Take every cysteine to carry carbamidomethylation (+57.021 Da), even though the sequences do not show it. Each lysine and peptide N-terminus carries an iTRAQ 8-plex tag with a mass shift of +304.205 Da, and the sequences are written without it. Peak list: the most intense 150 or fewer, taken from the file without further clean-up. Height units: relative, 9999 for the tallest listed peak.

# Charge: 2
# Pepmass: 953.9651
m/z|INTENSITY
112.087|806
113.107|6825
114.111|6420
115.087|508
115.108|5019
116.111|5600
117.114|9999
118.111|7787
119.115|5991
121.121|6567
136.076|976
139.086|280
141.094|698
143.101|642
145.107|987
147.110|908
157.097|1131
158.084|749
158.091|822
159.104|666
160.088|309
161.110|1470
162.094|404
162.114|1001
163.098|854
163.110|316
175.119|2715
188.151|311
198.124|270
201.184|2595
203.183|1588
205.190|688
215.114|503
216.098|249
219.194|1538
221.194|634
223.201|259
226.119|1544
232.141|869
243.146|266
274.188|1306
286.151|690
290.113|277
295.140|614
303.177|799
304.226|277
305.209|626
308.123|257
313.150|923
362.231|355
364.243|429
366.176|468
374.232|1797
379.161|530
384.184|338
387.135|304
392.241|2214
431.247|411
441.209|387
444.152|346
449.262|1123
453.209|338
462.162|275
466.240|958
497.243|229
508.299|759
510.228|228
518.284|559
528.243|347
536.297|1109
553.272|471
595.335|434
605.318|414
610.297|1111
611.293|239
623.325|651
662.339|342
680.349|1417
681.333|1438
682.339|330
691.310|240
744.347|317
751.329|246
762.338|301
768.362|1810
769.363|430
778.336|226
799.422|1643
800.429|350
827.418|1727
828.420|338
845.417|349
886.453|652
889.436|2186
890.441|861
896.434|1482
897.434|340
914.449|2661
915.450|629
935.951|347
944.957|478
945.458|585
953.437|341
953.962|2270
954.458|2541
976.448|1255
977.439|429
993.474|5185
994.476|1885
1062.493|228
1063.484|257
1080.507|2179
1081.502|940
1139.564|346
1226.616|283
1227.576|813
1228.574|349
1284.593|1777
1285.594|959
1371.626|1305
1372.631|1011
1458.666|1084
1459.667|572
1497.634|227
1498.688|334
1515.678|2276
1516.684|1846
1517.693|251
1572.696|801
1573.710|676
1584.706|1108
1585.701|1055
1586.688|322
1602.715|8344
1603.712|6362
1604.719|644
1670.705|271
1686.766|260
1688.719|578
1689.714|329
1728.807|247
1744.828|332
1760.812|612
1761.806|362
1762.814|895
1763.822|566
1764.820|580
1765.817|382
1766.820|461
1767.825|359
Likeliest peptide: SGSSGFSPQSAGSYAGR (confident)
Calculated monoisotopic mass: 1905.9124 Da
Intensity explained: 67%
Backbone bonds with an ion: 15 of 16
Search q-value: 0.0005
Protein: Uncharacterized protein (PHATRDRAFT_49957, B7GCF7)
Species: Phaeodactylum tricornutum
Precursor neutral mass: 1905.916 Da
Stretches of unproven order: P8-Q9
Peak identities: 112.087: immonium R-NH3 | 113.107: tag reporter | 114.111: tag reporter | 115.108: tag reporter | 116.111: tag reporter | 117.114: tag reporter | 118.111: tag reporter | 119.115: tag reporter | 121.121: tag reporter | 136.076: immonium Y | 158.091: y1-NH3 | 175.119: y1 | 198.124: internal PQ-CO | 215.114: y2-NH3 | 216.098: internal QS | 226.119: internal PQ | 232.141: y2 | 286.151: y3-NH3 | 290.113: internal GSY-H2O | 295.140: internal SPQ-H2O | 303.177: y3 | 308.123: internal GSY | 313.150: internal SPQ | 379.161: internal SSGF | 384.184: internal PQSA | 392.241: b1 | 441.209: internal PQSAG | 449.262: b2 | 466.240: y4 | 497.243: y10++ | 508.299: a3 | 518.284: b3-H2O | 528.243: internal PQSAGS | 536.297: b3 | 553.272: y5 | 595.335: a4 | 605.318: b4-H2O | 610.297: y6 | 623.325: b4 | 662.339: b5-H2O | 680.349: b5 | 681.333: y7 | 682.339: y7 isotope | 751.329: y8-NH3 | 768.362: y8 | 769.363: y8 isotope | 799.422: a6 | 800.429: a6 isotope | 827.418: b6 | 828.420: b6 isotope | 886.453: a7 | 914.449: b7 | 915.450: b7 isotope | 944.957: parent-H2O++ | 945.458: parent-H2O++ isotope | 953.962: parent++ | 954.458: parent++ isotope | 976.448: y10-NH3 | 993.474: y10 | 994.476: y10 isotope | 1062.493: y11-H2O | 1063.484: y11-NH3 | 1080.507: y11 | 1081.502: y11 isotope | 1139.564: b9 | 1227.576: y12 | 1228.574: y12 isotope | 1284.593: y13 | 1285.594: y13 isotope | 1371.626: y14 | 1372.631: y14 isotope | 1458.666: y15 | 1459.667: y15 isotope | 1515.678: y16 | 1516.684: y16 isotope | 1517.693: y16 2nd isotope

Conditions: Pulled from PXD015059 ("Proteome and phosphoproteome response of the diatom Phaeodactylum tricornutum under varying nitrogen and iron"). The analysed material came from Phaeodactylum tricornutum. Experimental condition: material: cells. Enzyme: trypsin. Instrument used: LTQ Orbitrap Velos.